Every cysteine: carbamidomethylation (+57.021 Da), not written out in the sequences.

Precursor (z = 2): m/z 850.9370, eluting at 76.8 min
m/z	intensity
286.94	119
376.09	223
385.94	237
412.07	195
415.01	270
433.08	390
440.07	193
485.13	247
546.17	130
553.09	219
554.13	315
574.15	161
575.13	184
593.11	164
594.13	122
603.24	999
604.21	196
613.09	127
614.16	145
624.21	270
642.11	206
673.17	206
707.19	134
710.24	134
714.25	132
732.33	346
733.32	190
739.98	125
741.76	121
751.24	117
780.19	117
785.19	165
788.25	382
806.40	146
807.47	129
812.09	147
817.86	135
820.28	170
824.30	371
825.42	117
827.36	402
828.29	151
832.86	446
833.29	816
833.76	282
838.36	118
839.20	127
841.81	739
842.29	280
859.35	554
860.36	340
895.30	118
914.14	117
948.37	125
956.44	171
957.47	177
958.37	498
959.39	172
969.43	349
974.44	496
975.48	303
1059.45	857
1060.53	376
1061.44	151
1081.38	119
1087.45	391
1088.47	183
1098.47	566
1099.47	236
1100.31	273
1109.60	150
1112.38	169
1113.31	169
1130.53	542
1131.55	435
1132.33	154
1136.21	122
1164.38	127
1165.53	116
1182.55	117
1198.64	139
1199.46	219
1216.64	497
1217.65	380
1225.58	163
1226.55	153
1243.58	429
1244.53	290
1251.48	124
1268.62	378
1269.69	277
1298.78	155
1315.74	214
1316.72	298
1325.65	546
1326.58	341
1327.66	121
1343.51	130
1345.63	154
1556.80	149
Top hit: NGDVVELEIEGLGTQK
Confidence: confident, 99%
Modifications: none; Chemical formula: C72H121N19O28; Theoretical neutral mass: 1699.8628 Da; Explained intensity: 38%; Bond coverage: 10 of 15; Source protein: Fumarylacetoacetate hydrolase family protein (HLI17_05090, A0A7Y2W4J2); Neutral mass: 1699.859 Da; Order not fixed by the main ion series: N1-D3, E8-I9, T14-K16
Peaks accounted for: 376.09 y3 | 433.08 y4 | 546.17 y5 | 603.24 y6 | 732.33 y7 | 974.44 y9 | 1087.45 y10 | 1216.64 y11 | 1315.74 y12 | 286.94 b3 | 485.13 b5 | 614.16 b6 | 969.43 b9 | 1098.47 b10 | 1268.62 b12 | 1325.65 b13 | 956.44 y9-H2O | 957.47 y9-NH3 | 710.24 b7-NH3 | 838.36 b8-H2O | 1081.38 b10-NH3 | 1251.48 b12-NH3 | 841.81 prec-H2O 2+ | 604.21 y6 M+1 | 733.32 y7 M+1 | 975.48 y9 M+1 | 1088.47 y10 M+1 | 1099.47 b10 M+1 | 1217.65 y11 M+1 | 1269.69 b12 M+1 | 1326.58 b13 M+1

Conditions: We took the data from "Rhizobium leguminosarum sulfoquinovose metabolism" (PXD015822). The sample originates from Rhizobium cf. leguminosarum. Whole-cell lysates in SDS buffer, acetone precipitation, urea/thiourea resuspension, TCEP reduction, chloroacetamide alkylation, overnight trypsin digestion, C18 StageTip cleanup; label-free DDA on LTQ Orbitrap Elite. The peptides come from proteins digested with trypsin. The mass spectrometer used was LTQ Orbitrap Elite, with CID as the fragmentation method. MS2 resolution: low (0.5 m/z tolerance).